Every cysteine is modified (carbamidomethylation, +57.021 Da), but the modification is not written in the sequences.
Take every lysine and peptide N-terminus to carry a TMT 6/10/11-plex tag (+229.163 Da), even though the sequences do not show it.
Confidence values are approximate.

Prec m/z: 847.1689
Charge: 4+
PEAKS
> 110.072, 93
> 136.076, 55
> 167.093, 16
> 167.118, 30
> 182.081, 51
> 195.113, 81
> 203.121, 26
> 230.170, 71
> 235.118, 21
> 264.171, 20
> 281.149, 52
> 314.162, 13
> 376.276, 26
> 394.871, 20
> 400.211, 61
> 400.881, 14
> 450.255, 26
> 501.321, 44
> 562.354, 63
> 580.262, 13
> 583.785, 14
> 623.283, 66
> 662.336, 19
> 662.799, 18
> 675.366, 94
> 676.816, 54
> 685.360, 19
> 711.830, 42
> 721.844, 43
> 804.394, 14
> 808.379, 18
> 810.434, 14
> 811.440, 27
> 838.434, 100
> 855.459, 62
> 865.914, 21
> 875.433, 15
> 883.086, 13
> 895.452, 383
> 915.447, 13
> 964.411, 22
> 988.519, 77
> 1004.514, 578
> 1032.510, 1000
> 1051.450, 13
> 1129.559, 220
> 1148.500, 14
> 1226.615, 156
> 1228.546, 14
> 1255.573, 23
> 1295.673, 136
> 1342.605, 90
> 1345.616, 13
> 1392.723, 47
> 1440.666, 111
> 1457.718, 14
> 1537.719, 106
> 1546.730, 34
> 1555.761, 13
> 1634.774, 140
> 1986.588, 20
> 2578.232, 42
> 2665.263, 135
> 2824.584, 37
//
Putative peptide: YGPQYGHPPPPPPPPEYGPHADSPVLMVY (highly likely, 90%)
Modifications: only the fixed ones
Calculated monoisotopic mass: 3384.6481 Da
Precursor error: -0.5 ppm
Matched intensity: 66%
Backbone bonds with an ion: 12 of 28
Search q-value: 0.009
Protein: Heterogeneous nuclear ribonucleoprotein L (HNRNPL, P14866)
Organism: Homo sapiens
Peptide ends: one end was not made by the enzyme
Order not shown by the fragments: Y1-G2, P3-Q4, P11-D22, P24-M27
Peak assignments: 110.07 [immonium H], 136.08 [immonium Y], 167.12 [int PP-CO], 182.08 [y1], 195.11 [int PP], 230.17 [whole tag], 235.12 [int HP], 281.15 [y2], 450.26 [b2], 662.34 [b10^2], 675.37 [b4], 810.43 [a5], 838.43 [b5], 895.45 [b6], 1004.51 [a7], 1032.51 [b7], 1129.56 [b8], 1226.62 [b9], 2578.23 [b22], 2665.26 [b23]

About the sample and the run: Sample species: Homo sapiens. Recorded for this sample: strain: hiPSC-derived retinal pigment epithelium (from IMR-90 fibroblast iPSCs); material: cells. The proteins underwent trypsin digestion. Acquired on Q Exactive. Charge deconvolution was applied to those fragments whose charge was readable.